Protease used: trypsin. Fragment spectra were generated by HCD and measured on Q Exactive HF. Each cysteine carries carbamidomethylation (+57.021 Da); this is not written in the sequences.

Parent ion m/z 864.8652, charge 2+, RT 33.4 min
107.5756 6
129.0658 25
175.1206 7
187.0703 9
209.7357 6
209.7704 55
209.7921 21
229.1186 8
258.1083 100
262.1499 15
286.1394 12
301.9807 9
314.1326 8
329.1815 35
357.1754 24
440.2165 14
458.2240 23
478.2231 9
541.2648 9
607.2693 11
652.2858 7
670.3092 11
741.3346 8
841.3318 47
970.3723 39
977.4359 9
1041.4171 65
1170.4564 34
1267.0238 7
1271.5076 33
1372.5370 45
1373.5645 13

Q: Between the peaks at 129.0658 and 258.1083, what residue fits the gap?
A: That is a gap of 129.0425, so it matches glutamate (E) (residue mass 129.0426).

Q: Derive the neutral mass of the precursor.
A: Mass (neutral) 1727.716 Da, computed as (m/z − 1.00728) × 2.

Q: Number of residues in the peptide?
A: It contains 16 residues.

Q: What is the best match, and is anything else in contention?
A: AGEVTTEAESM(ox)ESESR
Certainty: 99%

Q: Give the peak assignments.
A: y1 = 175.1206, y2 = 262.1499, y4 = 478.2231, y5 = 607.2693, y7 = 841.3318, y8 = 970.3723, y9 = 1041.4171, y10 = 1170.4564, y11 = 1271.5076, y12 = 1372.5370, b2 = 129.0658, b3 = 258.1083, b4 = 357.1754, b5 = 458.2240, b5-H2O = 440.2165, b6-H2O = 541.2648, b7-H2O = 670.3092, b8-H2O = 741.3346, a4 = 329.1815, internal-GE = 187.0703, internal-EV = 229.1186, internal-GEV = 286.1394

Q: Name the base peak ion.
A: At m/z 258.1083: b3, corresponding to the first 3 residues (AGE), charge 1+.